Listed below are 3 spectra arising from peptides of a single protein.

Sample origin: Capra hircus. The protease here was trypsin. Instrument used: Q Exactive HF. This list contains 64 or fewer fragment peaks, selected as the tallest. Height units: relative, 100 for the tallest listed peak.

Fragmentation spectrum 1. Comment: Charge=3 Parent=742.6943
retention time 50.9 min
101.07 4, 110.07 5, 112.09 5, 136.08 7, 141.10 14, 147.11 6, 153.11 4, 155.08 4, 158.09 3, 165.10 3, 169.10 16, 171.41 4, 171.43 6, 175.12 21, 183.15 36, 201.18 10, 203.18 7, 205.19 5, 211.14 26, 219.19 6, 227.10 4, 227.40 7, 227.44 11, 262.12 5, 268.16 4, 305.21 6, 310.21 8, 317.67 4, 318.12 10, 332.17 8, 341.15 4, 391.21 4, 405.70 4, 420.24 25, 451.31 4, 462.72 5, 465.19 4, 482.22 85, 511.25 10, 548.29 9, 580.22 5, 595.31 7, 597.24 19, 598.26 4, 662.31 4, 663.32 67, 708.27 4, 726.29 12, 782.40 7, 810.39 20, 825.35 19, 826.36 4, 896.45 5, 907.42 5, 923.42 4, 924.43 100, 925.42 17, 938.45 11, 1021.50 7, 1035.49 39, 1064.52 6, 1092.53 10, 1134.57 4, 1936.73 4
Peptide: (+304.21)-DQDFNPAVPLVEN(+0.98)FC(+57.02)R, 0.99
Peak identities: 101.07 -> Imm-Q, 112.09 -> Imm-R-NH3, 141.10 -> int PA-CO, 158.09 -> y1-NH3, 169.10 -> int PA, 175.12 -> y1, 183.15 -> int PL-CO, 211.14 -> int PL, 262.12 -> int FN, 268.16 -> int PAV, 305.21 -> tag ion, 310.21 -> int VPL, 318.12 -> y2-NH3, 420.24 -> b1, 465.19 -> y3-NH3, 482.22 -> y3, 548.29 -> b2, 580.22 -> y4-NH3, 597.24 -> y4, 663.32 -> b3, 708.27 -> y5-H2O, 726.29 -> y5, 782.40 -> y13^2, 810.39 -> b4, 825.35 -> y6, 896.45 -> a5, 907.42 -> b5-NH3, 924.43 -> b5, 938.45 -> y7, 1021.50 -> b6, 1035.49 -> y8, 1092.53 -> b7, 1134.57 -> y9

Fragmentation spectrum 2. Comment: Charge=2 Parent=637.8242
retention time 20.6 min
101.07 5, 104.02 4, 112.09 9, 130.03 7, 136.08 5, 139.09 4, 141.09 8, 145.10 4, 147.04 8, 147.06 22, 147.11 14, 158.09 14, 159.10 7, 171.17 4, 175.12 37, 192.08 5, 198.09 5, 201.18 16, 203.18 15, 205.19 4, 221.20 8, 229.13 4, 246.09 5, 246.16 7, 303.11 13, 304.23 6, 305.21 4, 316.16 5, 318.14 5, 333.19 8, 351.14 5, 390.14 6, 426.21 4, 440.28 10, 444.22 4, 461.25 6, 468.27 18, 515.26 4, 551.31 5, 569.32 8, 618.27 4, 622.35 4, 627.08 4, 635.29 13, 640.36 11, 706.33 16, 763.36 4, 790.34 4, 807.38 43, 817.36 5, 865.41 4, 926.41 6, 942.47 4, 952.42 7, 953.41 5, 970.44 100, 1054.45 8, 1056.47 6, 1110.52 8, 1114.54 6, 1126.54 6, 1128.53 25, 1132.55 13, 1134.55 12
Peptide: (+304.21)-YTAC(+71.04)QSAR, 0.90
Peak identities: 101.07 -> Imm-Q, 112.09 -> Imm-R-NH3, 136.08 -> Imm-Y, 158.09 -> y1-NH3, 175.12 -> y1, 229.13 -> y2-NH3, 246.16 -> y2, 305.21 -> tag ion, 316.16 -> y3-NH3, 333.19 -> y3, 390.14 -> int C(+71.04)QS, 440.28 -> a1, 444.22 -> y4-NH3, 461.25 -> y4, 468.27 -> b1, 551.31 -> b2-H2O, 569.32 -> b2, 618.27 -> y5-NH3, 622.35 -> b3-H2O, 635.29 -> y5, 640.36 -> b3, 706.33 -> y6, 807.38 -> y7, 942.47 -> b5

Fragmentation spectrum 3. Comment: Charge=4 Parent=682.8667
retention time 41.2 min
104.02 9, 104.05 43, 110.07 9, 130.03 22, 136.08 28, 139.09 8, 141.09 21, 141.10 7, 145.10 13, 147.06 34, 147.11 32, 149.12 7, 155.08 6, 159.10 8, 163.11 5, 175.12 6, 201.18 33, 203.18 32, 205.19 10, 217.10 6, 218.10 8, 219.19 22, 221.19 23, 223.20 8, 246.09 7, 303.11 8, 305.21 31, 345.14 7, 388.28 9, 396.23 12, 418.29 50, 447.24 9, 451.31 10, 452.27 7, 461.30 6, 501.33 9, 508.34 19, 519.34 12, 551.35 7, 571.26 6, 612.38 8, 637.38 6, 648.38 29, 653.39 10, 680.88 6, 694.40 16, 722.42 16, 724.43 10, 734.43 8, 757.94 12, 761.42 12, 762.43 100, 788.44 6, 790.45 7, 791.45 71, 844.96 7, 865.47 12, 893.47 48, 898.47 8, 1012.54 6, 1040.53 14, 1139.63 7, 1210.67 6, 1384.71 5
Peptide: (+304.21)-ITENMFC(+71.04)AGYK(+304.21)PGEGK(+304.21), 0.90
Peak identities: 104.05 -> Imm-M, 136.08 -> Imm-Y, 155.08 -> int PG, 218.10 -> int NM-CO, 246.09 -> int NM, 303.11 -> int C(+71.04)AG, 305.21 -> tag ion, 345.14 -> int TEN, 396.23 -> y5^2, 418.29 -> b1, 451.31 -> y1, 501.33 -> b2-H2O, 508.34 -> y2, 519.34 -> b2, 612.38 -> y6^2, 637.38 -> y3, 648.38 -> b3, 653.39 -> int GYK(+304.21), 694.40 -> y4, 722.42 -> y8^2, 724.43 -> int AGYK(+304.21), 734.43 -> a4, 757.94 -> y9^2, 762.43 -> b4, 791.45 -> y5, 844.96 -> y10^2, 865.47 -> a5, 893.47 -> b5, 1012.54 -> a6, 1040.53 -> b6

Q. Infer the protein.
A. Prothrombin (F2, A0A452FX21).

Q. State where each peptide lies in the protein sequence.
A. YTACQSAR (88-95), DQDFNPAVPLVENFCR (249-264), ITENMFCAGYKPGEGK (545-560).

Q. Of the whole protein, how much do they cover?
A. Covered residues: 40/623 (6%).